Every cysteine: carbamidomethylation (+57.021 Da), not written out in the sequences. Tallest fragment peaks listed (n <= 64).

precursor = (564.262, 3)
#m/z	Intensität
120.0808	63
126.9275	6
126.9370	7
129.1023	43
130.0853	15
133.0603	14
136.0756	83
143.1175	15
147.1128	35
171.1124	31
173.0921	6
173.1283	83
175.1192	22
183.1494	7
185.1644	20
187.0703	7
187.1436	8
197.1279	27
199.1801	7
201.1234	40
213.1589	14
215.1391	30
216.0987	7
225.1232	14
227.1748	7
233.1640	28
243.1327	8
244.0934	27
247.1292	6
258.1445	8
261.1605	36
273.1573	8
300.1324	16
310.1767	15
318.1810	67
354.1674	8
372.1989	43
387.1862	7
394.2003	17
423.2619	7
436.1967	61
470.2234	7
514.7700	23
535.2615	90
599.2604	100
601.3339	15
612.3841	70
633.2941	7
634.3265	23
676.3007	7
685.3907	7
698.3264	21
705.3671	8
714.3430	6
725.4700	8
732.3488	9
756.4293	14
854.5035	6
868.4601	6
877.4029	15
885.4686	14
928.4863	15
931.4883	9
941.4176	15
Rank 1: SLGEYTVDQVYGGM[+15.9949]R, 0.99
PTMs: oxidation on M14; Elemental formula: C72H111N19O26S; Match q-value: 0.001; Species: Stylophora pistillata; Precursor neutral mass: 1689.764 Da; Order taken from the database: S1-L2, Y5-V7, D8-Q9, G12-M14
Ion assignments: 136.08 (Y immonium), 173.13 (a2), 175.12 (y1), 201.12 (b2), 258.14 (b3), 300.13 (y5²⁺), 372.20 (y4-CH4SO), 387.19 (b4), 436.20 (y4), 535.26 (y5-CH4SO), 599.26 (y5), 633.29 (b6-H2O), 634.33 (y6-CH4SO), 698.33 (y6), 732.35 (b7-H2O), 941.42 (y8)

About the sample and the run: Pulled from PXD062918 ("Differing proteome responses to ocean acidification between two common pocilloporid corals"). Taxon: Stylophora pistillata. The sample: material: whole body tissue; treatment: seawater pCO2 ~940 ppm; time: 62 days; medium: seawater at 28 C; method: Q Exactive HF, label-free. Cleavage enzyme: trypsin. Fragmentation: HCD.